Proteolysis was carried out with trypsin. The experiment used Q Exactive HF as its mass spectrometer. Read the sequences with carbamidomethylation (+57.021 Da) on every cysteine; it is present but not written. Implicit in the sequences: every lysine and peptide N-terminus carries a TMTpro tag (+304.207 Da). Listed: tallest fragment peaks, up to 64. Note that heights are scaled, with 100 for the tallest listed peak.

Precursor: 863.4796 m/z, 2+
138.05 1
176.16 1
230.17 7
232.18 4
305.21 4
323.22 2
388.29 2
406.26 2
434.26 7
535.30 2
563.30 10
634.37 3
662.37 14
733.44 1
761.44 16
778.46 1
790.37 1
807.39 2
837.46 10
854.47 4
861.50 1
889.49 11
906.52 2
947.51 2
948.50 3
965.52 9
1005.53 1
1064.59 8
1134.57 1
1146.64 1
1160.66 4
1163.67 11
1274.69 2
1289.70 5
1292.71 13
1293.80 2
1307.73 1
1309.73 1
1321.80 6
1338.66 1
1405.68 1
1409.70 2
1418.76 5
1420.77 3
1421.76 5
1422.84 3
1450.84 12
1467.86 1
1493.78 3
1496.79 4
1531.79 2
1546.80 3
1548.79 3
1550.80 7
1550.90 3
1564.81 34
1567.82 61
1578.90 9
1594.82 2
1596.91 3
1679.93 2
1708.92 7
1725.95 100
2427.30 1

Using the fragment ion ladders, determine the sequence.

Precursor m/z 863.4796, charge 2+, neutral mass 1724.945 Da.

With water plus a proton (19.018) as the starting point, the y ladder from the C-terminus reads:
y? 837.46: +818.44 = residues not identified by this step
y? 965.52: +128.06 = Q
y? 1064.59: +99.07 = V
y? 1163.67: +99.08 = V
y? 1292.71: +129.04 = E
What remains between the final y ion and the whole peptide (MH+)? 433.24 = E with the terminal +304.21

b ladder, read from the N-terminal end, beginning with a proton (1.007):
b1 434.26: +433.25 = E with the terminal +304.21
b2 563.30: +129.04 = E
b3 662.37: +99.07 = V
b4 761.44: +99.07 = V
b5 889.49: +128.05 = Q
b6 1321.80: +432.31 = K(+304.21)
b7 1450.84: +129.04 = E
b8 1578.90: +128.06 = Q
From the last b ion to the whole peptide (MH+, less water): 129.04 = E

Peptide match EEVVQKEQE; calc. mass 1724.944 Da.

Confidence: very strong, 99%
Annotated peaks:
* 305.21 = tag ion
* 406.26 = a1
* 434.26 = b1
* 535.30 = a2
* 563.30 = b2
* 634.37 = a3
* 662.37 = b3
* 733.44 = a4
* 761.44 = b4
* 837.46 = y4
* 854.47 = parent-H2O 2+
* 861.50 = a5
* 889.49 = b5
* 947.51 = y5-H2O
* 948.50 = y5-NH3
* 965.52 = y5
* 1064.59 = y6
* 1146.64 = y7-NH3
* 1163.67 = y7
* 1274.69 = y8-H2O
* 1292.71 = y8
* 1293.80 = a6
* 1321.80 = b6
* 1422.84 = a7
* 1450.84 = b7
* 1550.90 = a8
* 1578.90 = b8
* 1725.95 = parent